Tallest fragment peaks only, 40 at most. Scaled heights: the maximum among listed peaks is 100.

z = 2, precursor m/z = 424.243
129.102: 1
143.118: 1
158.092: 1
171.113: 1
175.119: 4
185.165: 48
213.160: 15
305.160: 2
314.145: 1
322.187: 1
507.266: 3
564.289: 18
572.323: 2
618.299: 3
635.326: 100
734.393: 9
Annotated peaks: {"int(VA-CO)": 143.118, "y1-NH3+": 158.092, "int(VA)": 171.113, "y1+": 175.119, "a2+": 185.165, "b2+": 213.160, "y2-NH3+": 305.160, "int(AGGQ)": 314.145, "y2+": 322.187, "y4+": 507.266, "y5+": 564.289, "y6-NH3+": 618.299, "y6+": 635.326, "y7+": 734.393}
Best match: LVAGGQFR
Reliability: 0.99
Molecular formula: C38H62N12O10; Calculated monoisotopic mass: 846.4712 Da; Explained intensity: 98%; Organism: Homo sapiens; Observed mass: 846.471 Da

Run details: Source organism: Homo sapiens. Precursors were fragmented using HCD.